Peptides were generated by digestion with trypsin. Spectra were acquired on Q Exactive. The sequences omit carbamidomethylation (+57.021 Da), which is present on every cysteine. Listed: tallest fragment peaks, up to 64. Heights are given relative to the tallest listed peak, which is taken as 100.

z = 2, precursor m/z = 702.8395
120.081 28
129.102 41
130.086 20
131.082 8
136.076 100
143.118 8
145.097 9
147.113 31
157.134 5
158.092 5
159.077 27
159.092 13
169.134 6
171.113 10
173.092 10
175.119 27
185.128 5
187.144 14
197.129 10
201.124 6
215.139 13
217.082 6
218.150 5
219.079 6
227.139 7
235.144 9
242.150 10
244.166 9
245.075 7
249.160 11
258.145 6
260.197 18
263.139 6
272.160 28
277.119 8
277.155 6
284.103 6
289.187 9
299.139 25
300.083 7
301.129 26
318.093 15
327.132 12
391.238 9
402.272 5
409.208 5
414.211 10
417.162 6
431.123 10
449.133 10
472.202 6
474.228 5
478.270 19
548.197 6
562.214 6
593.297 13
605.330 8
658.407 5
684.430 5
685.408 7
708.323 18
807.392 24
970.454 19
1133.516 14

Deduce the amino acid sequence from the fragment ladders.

The precursor at m/z 702.8395, charge 2+, has a neutral mass of 1403.664 Da.

y series, reading in from the C-terminus, initial value water plus a proton (19.018):
y1 147.113: +128.095 = K
y2 260.197: +113.084 = L/I
y3 391.238: +131.041 = M
y4 478.270: +87.032 = S
y5 593.297: +115.027 = D
y6 708.323: +115.026 = D
y7 807.392: +99.069 = V
y8 970.454: +163.062 = Y
y9 1133.516: +163.062 = Y
The last y ion falls 271.16 short of MH+, which corresponds to residues left unassigned

b series, read from the N-terminus, beginning at a proton (1.007):
b2 159.077: +158.070 = a gap that may be A + S, or G + T (this step gives no order)
b3 272.160: +113.083 = L/I

So far the sequence reads <gap 158.070>LYYVDDSMLK, with masses in place of the unread parts. L stands for leucine or isoleucine, which have the same mass.

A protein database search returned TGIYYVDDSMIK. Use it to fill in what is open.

158.070: TG, 158.069 by calculation
Peptide mass: 1403.664 Da (calculated).

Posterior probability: 99%
Fragment annotation:
* 129.10 = y1-H2O+
* 130.09 = y1-NH3+
* 131.08 = a2+
* 136.08 = imm Y
* 143.12 = internal GI-CO
* 147.11 = y1+
* 159.08 = b2+
* 171.11 = internal GI
* 219.08 = internal SM
* 235.14 = internal YV-CO
* 244.17 = a3+
* 249.16 = internal IY-CO
* 260.20 = y2+
* 263.14 = internal YV
* 272.16 = b3+
* 277.16 = internal IY
* 299.14 = internal YY-CO
* 300.08 = internal DDS-H2O
* 318.09 = internal DDS
* 327.13 = internal YY
* 391.24 = y3+
* 417.16 = internal VDDS
* 449.13 = internal DDSM
* 478.27 = y4+
* 593.30 = y5+
* 708.32 = y6+
* 807.39 = y7+
* 970.45 = y8+
* 1133.52 = y9+